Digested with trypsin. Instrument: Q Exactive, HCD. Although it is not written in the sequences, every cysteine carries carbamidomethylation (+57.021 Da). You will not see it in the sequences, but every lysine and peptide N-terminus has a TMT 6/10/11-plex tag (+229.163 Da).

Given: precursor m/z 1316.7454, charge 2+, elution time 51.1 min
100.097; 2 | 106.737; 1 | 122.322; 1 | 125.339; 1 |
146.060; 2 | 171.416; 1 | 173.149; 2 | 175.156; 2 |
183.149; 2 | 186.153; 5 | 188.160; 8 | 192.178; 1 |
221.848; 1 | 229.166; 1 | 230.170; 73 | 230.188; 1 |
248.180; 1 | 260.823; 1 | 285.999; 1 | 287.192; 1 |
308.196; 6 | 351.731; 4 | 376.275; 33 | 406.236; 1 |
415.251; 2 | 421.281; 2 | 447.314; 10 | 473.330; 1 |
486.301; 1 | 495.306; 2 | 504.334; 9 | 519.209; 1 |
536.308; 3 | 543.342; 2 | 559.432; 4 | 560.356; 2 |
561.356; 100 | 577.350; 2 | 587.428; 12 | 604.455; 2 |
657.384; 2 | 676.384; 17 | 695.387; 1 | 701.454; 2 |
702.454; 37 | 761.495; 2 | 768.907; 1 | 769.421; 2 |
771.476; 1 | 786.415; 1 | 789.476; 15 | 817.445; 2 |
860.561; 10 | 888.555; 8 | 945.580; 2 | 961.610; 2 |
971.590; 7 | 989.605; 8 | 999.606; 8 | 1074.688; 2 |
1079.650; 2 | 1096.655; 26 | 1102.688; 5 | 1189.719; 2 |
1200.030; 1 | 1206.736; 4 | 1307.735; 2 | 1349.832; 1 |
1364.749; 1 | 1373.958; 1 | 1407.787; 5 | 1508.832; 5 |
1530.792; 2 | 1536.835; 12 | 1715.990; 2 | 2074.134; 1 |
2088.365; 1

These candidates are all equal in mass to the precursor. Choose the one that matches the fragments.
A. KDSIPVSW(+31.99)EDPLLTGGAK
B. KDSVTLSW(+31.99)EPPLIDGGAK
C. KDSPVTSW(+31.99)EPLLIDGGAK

B, sequence KDSVTLSW(+31.99)EPPLIDGGAK. b and y ions that find a matching peak: 10 for A, 17 for B and 8 for C.

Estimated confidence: probable, 90%
Fragment matches:
ion	m/z
whole tag	230.170
internal PPL	308.196
y1	376.275
internal PPLI	421.281
y2	447.314
y3	504.334
internal PPLID	536.308
y4-H2O	543.342
a1	559.432
y4	561.356
b1	587.428
y5	676.384
b2	702.454
a3	761.495
b3-H2O	771.476
b10²⁺	817.445
a4	860.561
b4	888.555
a5	961.610
b5-H2O	971.590
b5	989.605
y8	999.606
a6	1074.688
y9	1096.655
b6	1102.688
b7	1189.719
parent-H2O²⁺	1307.735
b8	1407.787
a9	1508.832
y12	1530.792
b9	1536.835